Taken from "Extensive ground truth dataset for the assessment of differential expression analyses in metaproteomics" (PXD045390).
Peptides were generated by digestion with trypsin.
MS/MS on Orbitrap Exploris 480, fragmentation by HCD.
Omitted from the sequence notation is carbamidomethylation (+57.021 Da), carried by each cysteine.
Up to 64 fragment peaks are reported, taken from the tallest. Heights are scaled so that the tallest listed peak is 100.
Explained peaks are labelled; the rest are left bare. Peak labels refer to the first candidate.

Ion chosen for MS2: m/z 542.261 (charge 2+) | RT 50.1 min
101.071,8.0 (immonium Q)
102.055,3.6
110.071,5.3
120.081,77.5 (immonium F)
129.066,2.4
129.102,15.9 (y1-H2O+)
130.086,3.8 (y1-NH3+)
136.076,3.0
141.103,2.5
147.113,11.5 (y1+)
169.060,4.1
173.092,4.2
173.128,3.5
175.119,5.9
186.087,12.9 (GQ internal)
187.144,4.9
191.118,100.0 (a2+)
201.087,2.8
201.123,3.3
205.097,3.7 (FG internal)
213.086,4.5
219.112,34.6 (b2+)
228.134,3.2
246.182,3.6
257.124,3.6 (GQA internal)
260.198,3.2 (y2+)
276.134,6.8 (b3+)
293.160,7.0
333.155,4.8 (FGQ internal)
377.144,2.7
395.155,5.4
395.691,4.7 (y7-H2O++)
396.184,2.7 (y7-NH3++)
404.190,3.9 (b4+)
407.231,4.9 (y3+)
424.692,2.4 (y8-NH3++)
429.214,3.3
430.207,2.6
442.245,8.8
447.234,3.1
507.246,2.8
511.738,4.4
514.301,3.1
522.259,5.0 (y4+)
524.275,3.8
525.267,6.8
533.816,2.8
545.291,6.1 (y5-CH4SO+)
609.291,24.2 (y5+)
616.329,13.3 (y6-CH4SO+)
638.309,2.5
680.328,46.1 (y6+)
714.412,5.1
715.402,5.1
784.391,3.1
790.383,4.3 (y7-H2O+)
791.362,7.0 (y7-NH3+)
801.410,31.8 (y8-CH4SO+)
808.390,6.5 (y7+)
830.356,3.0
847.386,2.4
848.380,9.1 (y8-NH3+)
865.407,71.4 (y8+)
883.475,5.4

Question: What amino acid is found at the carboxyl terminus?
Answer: Lysine, i.e. K.

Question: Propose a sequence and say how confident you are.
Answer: AFGQASDM[Oxidation]IK - very strong, 99%

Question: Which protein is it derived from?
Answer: Basic membrane lipoprotein (bmpA, Q1MGQ4, Rhizobium johnstonii), residues 233 to 242; the same sequence is also encoded elsewhere (other genes: 6).

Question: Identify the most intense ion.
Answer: That peak, m/z 191.118, is a2+: the first 2 residues (AF), charge 1+, minus CO.

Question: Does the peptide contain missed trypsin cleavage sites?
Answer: Missed sites: 0.

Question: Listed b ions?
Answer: b2, b3 and b4.